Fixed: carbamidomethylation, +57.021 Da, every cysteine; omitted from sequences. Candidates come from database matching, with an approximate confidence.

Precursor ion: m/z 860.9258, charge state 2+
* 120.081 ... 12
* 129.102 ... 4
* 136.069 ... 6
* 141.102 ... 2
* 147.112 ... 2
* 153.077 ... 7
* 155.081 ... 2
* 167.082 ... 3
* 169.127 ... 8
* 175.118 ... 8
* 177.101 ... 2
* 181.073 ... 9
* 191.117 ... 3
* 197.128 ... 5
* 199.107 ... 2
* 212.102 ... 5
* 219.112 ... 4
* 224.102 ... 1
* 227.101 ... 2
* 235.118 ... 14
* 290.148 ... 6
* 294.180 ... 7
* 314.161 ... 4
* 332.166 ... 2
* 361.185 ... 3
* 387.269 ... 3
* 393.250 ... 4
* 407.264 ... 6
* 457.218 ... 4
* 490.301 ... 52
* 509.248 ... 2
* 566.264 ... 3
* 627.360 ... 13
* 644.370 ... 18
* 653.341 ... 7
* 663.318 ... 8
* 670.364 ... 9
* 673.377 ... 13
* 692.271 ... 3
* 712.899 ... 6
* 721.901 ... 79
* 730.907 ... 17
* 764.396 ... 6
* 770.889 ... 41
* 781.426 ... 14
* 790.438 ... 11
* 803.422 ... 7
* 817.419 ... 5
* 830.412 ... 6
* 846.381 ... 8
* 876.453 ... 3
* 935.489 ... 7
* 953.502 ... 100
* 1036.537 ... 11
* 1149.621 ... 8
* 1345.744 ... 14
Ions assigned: none made
Candidate peptides: unidentified

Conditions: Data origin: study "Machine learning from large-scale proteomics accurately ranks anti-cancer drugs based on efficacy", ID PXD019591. The sample material stems from Homo sapiens. Digestion was done with trypsin. What were the spectra measured on? Q Exactive Plus.